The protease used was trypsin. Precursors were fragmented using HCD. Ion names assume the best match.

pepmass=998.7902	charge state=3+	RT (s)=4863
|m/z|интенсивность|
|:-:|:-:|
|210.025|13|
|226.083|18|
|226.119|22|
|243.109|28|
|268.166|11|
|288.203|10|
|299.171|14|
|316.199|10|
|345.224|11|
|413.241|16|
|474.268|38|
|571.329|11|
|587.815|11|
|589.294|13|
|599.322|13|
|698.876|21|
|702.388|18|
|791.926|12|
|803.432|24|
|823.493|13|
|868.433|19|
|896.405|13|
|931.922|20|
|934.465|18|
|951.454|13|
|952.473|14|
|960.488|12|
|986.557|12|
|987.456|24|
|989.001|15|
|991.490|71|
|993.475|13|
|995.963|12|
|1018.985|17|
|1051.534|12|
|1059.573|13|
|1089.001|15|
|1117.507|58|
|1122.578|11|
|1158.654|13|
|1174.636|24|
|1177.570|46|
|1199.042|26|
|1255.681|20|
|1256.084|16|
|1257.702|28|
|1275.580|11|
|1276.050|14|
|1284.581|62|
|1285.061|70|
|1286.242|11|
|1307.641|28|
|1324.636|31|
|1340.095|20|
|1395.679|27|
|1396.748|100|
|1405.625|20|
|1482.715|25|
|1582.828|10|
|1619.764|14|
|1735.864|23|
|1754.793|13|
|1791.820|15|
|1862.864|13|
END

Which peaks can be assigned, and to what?
internal NQ at 243.11, y2 at 288.20, b3 at 299.17, y3 at 345.22, y4 at 474.27, y5 at 589.29, y6 at 702.39, y7 at 803.43, y16++ at 896.41, y17++ at 931.92, y8 at 934.47, y18-NH3++ at 987.46, y9 at 991.49, y18++ at 995.96, y19++ at 1089.00, y20++ at 1117.51, y10 at 1177.57, y21++ at 1199.04, y22++ at 1256.08, y23-H2O++ at 1275.58, y23-NH3++ at 1276.05, y23++ at 1284.58, y11 at 1324.64, y24-NH3++ at 1340.10, y12 at 1395.68, y25++ at 1405.63, y13 at 1482.72, y14 at 1619.76, y16 at 1791.82, y17 at 1862.86

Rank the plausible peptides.
#1 AINQGNYGWQAGN[+0.9840]HSAFWGMTLDEGIR 0.99

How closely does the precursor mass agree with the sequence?
Theory gives m/z 998.7911; the error is then -0.9 ppm.

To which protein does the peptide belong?
Tubulointerstitial nephritis antigen-like (TINAGL1, Q9GZM7), residues 149 to 175.